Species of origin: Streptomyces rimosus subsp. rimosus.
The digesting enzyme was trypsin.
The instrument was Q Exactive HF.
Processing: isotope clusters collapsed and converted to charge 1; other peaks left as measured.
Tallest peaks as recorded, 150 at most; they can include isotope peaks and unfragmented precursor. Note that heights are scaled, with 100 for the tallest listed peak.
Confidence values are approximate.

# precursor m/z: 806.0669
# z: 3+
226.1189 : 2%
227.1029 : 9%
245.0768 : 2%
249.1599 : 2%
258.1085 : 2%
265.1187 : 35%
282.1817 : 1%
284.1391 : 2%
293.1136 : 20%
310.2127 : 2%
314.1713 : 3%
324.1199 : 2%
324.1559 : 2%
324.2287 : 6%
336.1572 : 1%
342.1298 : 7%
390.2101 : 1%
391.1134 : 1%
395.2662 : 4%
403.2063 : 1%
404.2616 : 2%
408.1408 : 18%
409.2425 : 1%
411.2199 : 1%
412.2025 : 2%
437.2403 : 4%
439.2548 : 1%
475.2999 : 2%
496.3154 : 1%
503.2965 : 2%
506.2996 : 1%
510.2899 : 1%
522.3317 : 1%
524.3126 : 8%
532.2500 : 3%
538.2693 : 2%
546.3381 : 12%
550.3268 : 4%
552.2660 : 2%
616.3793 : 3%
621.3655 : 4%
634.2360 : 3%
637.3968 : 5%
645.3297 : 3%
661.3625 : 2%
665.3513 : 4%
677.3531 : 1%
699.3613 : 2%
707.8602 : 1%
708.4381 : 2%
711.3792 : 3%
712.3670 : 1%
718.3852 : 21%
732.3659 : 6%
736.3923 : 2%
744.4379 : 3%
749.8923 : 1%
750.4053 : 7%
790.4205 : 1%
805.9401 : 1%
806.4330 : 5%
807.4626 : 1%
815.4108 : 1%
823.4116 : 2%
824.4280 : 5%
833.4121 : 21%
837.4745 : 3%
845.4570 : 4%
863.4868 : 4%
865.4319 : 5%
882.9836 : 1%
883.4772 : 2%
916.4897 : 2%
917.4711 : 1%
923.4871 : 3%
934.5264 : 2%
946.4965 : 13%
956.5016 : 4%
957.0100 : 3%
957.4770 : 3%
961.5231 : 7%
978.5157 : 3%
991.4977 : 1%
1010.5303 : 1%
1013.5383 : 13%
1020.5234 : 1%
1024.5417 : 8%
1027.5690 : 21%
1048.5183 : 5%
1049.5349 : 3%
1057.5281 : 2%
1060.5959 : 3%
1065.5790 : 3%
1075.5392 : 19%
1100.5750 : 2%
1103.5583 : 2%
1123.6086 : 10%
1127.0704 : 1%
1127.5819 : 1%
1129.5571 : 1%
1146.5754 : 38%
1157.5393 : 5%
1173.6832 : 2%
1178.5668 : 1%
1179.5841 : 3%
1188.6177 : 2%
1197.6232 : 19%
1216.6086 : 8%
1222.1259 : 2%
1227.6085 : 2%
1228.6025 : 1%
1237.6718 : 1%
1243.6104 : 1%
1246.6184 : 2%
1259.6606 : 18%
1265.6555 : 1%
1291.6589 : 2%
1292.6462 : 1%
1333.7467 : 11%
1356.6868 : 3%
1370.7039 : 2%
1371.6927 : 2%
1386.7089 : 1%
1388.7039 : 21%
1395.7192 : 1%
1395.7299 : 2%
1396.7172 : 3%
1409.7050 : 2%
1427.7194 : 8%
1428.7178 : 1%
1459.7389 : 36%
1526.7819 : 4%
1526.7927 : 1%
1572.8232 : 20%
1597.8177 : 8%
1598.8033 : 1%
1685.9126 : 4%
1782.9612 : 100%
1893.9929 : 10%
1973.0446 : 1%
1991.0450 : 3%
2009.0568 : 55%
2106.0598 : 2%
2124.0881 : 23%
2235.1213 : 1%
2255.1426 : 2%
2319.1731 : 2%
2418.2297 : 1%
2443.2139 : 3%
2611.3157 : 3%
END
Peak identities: 404.2616 = y3 +TKR, 475.2999 = y4 +A, 546.3381 = y5 +A, 661.3625 = y6 +D, 718.3852 = y7 +G, 833.4121 = y8 +D, 946.4965 = y9 +L, 1075.5392 = y10 +E, 538.2693 = y10(2+), 1146.5754 = y11 +A, 1259.6606 = y12 +I, 1388.7039 = y13 +E, 1459.7389 = y14 +A, 1572.8232 = y15 +L, 1685.9126 = y16 +L, 1782.9612 = y17 +P, 956.5016 = y18(2+) +E, 2009.0568 = y19 +P, 2124.0881 = y20 +D, 1127.0704 = y21(2+) +E, 293.1136 = b2 +YE, 408.1408 = b3 +D, 634.2360 = b5 +PE, 1157.5393 = b10, 1057.5281 = y10-H2O, 1129.5571 = y11-NH3, 1370.7039 = y13-H2O, 882.9836 = y17-H2O(2+), 883.4772 = y17-NH3(2+), 1893.9929 = y18-H2O, 1991.0450 = y19-H2O, 2106.0598 = y20-H2O, 2235.1213 = y21-H2O, 265.1187 = a2, 227.1029 = int. PE, 245.0768 = int. ED, 258.1085 = int. DAA, 314.1713 = int. LAE, 324.1199 = int. EDP-H2O, 324.1559 = int. PEP, 324.2287 = int. PLL, 342.1298 = int. EDP, 395.2662 = int. PLLA, 437.2403 = int. PEPL, 524.3126 = int. PLLAE, 550.3268 = int. PEPLL, 621.3655 = int. PEPLLA, 637.3968 = int. PLLAEI, 957.0100 = y18(2+) 13C, 1127.5819 = y21(2+) 13C
Candidate: YEDPEPLLAEIAELDGDAATKR, probability 0.99
Modified residues: none
Molecular formula: C105H166N26O39
Calculated mass: 2415.1805 Da
Precursor mass error: -0.7 ppm
Matched intensity: 65%
Cleavages seen: 19 of 21
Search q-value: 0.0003
Source protein: Oxidoreductase (SRIMR7_22680, A0ABY3Z624)
Residues: 85-106
Neutral mass: 2415.179 Da